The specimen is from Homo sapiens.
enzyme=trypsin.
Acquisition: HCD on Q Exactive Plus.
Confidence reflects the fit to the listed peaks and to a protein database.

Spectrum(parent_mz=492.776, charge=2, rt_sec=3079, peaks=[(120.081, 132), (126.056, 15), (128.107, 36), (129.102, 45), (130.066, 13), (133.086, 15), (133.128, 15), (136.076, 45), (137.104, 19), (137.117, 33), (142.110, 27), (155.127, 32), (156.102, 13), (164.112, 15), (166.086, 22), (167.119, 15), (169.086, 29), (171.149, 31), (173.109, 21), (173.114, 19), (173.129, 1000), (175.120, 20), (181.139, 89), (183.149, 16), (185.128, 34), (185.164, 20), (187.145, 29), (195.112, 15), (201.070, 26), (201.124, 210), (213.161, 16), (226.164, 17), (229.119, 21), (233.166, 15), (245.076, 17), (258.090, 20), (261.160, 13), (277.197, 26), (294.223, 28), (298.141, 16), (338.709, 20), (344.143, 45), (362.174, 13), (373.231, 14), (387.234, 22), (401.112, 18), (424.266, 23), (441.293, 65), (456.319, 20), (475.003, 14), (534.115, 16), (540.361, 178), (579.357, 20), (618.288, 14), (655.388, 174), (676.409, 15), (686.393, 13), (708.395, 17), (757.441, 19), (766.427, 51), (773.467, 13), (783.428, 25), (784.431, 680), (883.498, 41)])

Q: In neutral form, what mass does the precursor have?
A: First m/z − 1.00728, then × 2: 983.537 Da.

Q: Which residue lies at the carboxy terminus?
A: Arginine, R.

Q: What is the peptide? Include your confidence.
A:
1. TVEDVFLR(+6.02) | very high

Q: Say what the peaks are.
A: 181.139: y1, 294.223: y2, 441.293: y3, 540.361: y4, 655.388: y5, 784.431: y6, 883.498: y7, 201.124: b2, 164.112: y1-NH3, 277.197: y2-NH3, 424.266: y3-NH3, 766.427: y6-H2O, 173.129: a2, 229.119: VE internal, 233.166: FL-CO internal, 245.076: ED internal, 261.160: FL internal, 344.143: VED internal, 362.174: DVF internal, 120.081: immonium F

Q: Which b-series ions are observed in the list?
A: b2.

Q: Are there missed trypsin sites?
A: Zero missed sites.

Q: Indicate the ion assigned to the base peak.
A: The ion a2 gives the peak at m/z 173.129; it corresponds to the first 2 residues (TV), charge 1+, minus CO.

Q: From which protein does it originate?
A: Small ribosomal subunit protein uS3m (MRPS24, Q96EL2), residues 86 to 93.